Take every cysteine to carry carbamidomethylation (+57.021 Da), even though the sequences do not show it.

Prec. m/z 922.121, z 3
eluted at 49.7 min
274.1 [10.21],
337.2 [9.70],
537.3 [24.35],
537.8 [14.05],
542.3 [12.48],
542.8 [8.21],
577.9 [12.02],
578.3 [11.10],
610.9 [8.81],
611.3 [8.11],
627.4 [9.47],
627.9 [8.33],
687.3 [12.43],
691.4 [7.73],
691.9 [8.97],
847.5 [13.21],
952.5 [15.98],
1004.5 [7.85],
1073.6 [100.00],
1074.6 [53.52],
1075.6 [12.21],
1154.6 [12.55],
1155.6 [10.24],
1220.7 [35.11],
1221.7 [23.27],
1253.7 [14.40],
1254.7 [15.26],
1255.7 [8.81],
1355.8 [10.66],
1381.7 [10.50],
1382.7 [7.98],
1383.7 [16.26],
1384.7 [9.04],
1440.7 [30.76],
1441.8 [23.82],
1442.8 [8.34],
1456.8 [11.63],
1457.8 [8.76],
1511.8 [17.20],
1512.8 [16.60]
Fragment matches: y7 at 847.5, y9 +PE at 1073.6, y9 2+ at 537.3, y10 +F at 1220.7, y10 2+ at 610.9, y11 +Y at 1383.7, y12 +G at 1440.7, y13 +A at 1511.8, b4 at 337.2, b10 at 952.5, b11 2+ +M at 542.3, b12 +A at 1154.6, b12 2+ at 577.9, b13 +V at 1253.7, b13 2+ at 627.4, b15 +AG at 1381.7, b15 2+ at 691.4, y9 13C at 1074.6, b12 13C at 1155.6, y10 13C at 1221.7, b15 13C at 1382.7, y11 13C at 1384.7, y12 13C at 1441.8, y13 13C at 1512.8
Top hit: GHAAPGLFSNMAVAGYFPESELETLR (0.90)
PTMs: none | Elemental formula: C124H186N32O38S | Theoretical neutral mass: 2763.3327 Da | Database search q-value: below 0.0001 | From protein: Ribulose-phosphate 3-epimerase (Nmar_0299, A9A411) | Location: 69-94 | Taxon: Nitrosopumilus maritimus | Residues whose order the peaks leave open: G1-A4, P5-N10, P18-E19, S20-R26

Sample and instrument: The biological source of the sample is Nitrosopumilus maritimus SCM1. Mid-exponential cells; proteins extracted by modified bead-beating method, trypsin digested; LC-MS/MS on Dionex nanoLC coupled to Thermo Orbitrap Fusion. Experimental condition: strain: SCM1; material: whole cells; medium: trace metal clean medium with 1 mM ammonia. The protease here was trypsin. MS used: Orbitrap Fusion. Expect fragment mass errors of up to 0.5 m/z.